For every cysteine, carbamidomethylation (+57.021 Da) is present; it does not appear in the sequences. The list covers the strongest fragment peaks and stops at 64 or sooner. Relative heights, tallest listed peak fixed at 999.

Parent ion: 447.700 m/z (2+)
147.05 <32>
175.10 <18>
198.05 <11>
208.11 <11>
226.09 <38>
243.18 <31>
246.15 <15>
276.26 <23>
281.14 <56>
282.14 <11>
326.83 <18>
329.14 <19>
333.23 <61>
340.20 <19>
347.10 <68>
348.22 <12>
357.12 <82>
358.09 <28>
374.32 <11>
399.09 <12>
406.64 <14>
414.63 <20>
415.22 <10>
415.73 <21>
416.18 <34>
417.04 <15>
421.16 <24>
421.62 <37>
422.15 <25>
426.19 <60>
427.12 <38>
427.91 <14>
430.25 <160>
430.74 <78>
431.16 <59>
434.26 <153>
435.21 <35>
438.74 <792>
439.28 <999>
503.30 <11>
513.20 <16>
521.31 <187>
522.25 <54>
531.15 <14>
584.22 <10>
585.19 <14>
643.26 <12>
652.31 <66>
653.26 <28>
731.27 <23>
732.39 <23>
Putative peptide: QNMSSAEK
Posterior probability: 0.99
Mods: none
Chemical formula: C34H59N11O15S
Calculated monoisotopic mass: 893.3913 Da
Explained intensity: 46%
Bonds covered: 6 of 7
Organism: Prymnesium parvum
Peak annotations: 147.05 y1; 226.09 b2-NH3; 243.18 b2; 276.26 y2; 347.10 y3; 357.12 b3-NH3; 358.09 b3-NH3 M+1; 416.18 y4-H2O; 434.26 y4; 435.21 y4 M+1; 438.74 prec-H2O(2+); 521.31 y5; 522.25 y5 M+1; 652.31 y6; 653.26 y6 M+1; 731.27 b7-NH3

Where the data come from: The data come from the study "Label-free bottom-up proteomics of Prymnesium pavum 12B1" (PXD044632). Species of origin: Prymnesium parvum. Sample details: strain: 12B1; material: lyophilized cell pellet; extract: tryptic peptides (urea/SDS lysate). Enzymatic digestion was performed using trypsin. MS2 spectra: CID, acquired on Orbitrap Fusion. Fragment tolerance: 0.5 m/z.